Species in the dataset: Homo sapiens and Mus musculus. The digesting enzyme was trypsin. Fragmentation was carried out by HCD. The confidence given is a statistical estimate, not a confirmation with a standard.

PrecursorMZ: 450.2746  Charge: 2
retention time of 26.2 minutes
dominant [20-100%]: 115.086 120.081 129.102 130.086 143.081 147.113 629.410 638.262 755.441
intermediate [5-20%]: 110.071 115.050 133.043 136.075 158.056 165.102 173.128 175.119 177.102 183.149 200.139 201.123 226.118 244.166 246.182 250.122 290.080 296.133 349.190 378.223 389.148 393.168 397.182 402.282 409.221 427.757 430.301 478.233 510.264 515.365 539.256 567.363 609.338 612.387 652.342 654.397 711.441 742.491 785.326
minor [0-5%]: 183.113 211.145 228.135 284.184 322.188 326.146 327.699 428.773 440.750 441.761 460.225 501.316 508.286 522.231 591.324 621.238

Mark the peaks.
y_1 147.113, y_3 402.282, y_4 515.365, y_5 629.410, y_6 742.491, b_1 158.056, y_1-18 129.102, y_1-17 130.086, y_5-17 612.387, precursor-17(2+) 441.761

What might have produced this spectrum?
(carb)-NINIVRK
Probability: 90%
Alternatives: none found

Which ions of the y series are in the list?
y1, y3, y4, y5 and y6.

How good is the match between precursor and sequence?
Computed m/z 450.2747, giving -0.2 ppm error.

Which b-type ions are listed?
b1.